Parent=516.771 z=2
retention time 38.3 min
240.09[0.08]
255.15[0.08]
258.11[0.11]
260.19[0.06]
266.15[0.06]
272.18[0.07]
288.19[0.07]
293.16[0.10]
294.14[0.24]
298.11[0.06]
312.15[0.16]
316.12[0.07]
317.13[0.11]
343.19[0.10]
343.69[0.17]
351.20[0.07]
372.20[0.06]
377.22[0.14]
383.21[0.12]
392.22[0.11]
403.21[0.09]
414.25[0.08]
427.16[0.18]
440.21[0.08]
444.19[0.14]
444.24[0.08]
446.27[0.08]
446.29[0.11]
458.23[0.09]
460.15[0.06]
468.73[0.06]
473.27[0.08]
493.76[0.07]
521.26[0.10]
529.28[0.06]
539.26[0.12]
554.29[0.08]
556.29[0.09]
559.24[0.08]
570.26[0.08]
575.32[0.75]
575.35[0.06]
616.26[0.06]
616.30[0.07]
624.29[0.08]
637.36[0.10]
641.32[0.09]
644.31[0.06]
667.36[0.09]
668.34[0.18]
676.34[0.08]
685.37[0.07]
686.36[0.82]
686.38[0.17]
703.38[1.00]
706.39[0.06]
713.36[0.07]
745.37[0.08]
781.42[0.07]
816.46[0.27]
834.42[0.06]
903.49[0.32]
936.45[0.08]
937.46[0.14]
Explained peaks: 260.19 is y2, 446.27 is y3, 575.32 is y4, 703.38 is y5, 816.46 is y6, 903.49 is y7, 458.23 is b4, 685.37 is y5-18, 686.36 is y5-17, 343.19 is y5-18^2, 312.15 is b3-18, 440.21 is b4-18, 444.19 is internal QEW
Peptide: ESIQEWLK (prob. 0.99)
Modified residues: none; Elemental formula: C47H73N11O15; Calculated mass: 1031.5288 Da; Bonds covered: 6 of 7; Precursor neutral mass: 1031.527 Da; Residues whose order the peaks leave open: L7-K8

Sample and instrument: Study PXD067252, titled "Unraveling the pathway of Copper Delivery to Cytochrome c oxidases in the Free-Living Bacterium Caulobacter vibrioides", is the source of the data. Source organism: Caulobacter vibrioides NA1000. Conditions of this sample: strain: NA1000; material: whole cells. Proteolysis was carried out with trypsin. For these measurements the instrument was timsTOF Pro.